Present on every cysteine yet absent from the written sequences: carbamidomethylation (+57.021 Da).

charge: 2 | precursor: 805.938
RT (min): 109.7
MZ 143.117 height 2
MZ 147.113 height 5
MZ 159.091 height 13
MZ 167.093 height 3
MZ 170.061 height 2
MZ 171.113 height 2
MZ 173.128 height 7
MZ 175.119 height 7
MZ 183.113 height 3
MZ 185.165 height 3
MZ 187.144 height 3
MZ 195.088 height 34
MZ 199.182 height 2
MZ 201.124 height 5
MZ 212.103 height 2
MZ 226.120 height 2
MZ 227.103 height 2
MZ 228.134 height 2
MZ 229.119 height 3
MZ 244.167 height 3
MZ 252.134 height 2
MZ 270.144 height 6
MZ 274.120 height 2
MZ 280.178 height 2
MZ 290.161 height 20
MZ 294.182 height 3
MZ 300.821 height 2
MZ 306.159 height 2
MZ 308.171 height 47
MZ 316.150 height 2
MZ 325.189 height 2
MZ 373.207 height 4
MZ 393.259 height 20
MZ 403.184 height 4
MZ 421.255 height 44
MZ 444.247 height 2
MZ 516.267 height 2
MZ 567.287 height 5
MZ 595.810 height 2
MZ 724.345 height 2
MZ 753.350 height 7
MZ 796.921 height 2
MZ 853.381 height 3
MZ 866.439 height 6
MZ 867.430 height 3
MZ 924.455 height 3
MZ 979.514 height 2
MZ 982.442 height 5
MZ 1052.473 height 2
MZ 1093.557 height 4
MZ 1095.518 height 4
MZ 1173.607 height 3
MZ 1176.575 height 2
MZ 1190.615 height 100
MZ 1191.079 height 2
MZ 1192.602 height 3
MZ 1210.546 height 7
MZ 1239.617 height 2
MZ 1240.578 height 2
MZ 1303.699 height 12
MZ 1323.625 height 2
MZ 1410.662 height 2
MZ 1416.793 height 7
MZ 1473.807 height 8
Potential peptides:
1. HGLIPNLLGEGTYAR: 99%
Modified residues: none; Formula: C72H115N21O21; Calculated monoisotopic mass: 1609.8576 Da; Explained intensity: 72%; Backbone bonds with an ion: 10 of 14; Protein match: Glycogen debranching enzyme (Agl, A6HVA9); Protein positions: 1133-1147
Peak identities: int. GL-28 = 143.117 | a2 = 167.093 | int. GL = 171.113 | y1 = 175.119 | b2 = 195.088 | int. PN = 212.103 | int. NL = 228.134 | a3 = 280.178 | b3-18 = 290.161 | b3 = 308.171 | int. IPN = 325.189 | a4 = 393.259 | b4 = 421.255 | y5 = 567.287 | y11(2+) = 595.810 | y7 = 753.350 | prec-18(2+) = 796.921 | y8 = 866.439 | y9 = 979.514 | y10 = 1093.557 | y11 = 1190.615 | y12 = 1303.699 | y13 = 1416.793 | y14 = 1473.807
Probable second peptide in the scan: LSSLDLEEDSEVFK, 2+, precursor 805.89. Ions: y1 = 147.113 | b2 = 201.124 | y2 = 294.182 | b5 = 516.267 | y6 = 724.345 | y9 = 1095.518 | y10 = 1210.546 | y11 = 1323.625 | y12 = 1410.662

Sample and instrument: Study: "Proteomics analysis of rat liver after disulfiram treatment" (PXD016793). The sample was obtained from Rattus norvegicus. The sample: strain: Sprague-Dawley; material: liver; treatment: none (standard diet alone); dose: 0 mg/kg body weight; medium: standard diet; time: 12 weeks. Digestion of the proteins employed trypsin. Fragmentation: HCD; instrument: Q Exactive.